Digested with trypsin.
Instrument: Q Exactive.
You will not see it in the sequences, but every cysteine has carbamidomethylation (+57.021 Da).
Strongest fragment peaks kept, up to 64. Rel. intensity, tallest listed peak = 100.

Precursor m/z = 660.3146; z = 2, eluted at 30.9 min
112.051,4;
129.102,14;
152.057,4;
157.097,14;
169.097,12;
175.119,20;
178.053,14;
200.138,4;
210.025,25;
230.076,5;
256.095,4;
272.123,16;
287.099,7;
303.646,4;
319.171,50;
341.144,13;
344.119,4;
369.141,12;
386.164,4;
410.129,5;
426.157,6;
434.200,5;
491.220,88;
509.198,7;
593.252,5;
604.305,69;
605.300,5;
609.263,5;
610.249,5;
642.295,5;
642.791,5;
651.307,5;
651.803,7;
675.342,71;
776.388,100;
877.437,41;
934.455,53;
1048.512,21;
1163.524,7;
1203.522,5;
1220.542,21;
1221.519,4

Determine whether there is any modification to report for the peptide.
No.

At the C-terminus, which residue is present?
Arginine, written R.

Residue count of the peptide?
Residues: 14.

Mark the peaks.
y1 = 175.119, y3 = 319.171, y4 = 434.200, y5 = 491.220, y6 = 604.305, y7 = 675.342, y8 = 776.388, y9 = 877.437, y10 = 934.455, y11 = 1048.512, y12 = 1163.524, y13 = 1220.542, b2 = 157.097, b3 = 272.123, b4 = 386.164, y13-NH3 = 1203.522, b4-NH3 = 369.141, b5-NH3 = 426.157, a2 = 129.102, parent-H2O^2 = 651.307, parent-NH3^2 = 651.803, DN internal = 230.076, GDN internal = 287.099, GDNG internal = 344.119

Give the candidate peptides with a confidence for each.
VGDNGTTALGDGSR [99%]

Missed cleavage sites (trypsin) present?
No missed sites.

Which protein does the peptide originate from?
Corrinoid adenosyltransferase (RAM_39920, A0A9R0UD14), residues 12 to 25.

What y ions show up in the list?
y1, y3, y4, y5, y6, y7, y8, y9, y10, y11, y12 and y13.

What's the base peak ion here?
The signal at m/z 776.388 is annotated y8: the last 8 residues (TALGDGSR), charge 1+.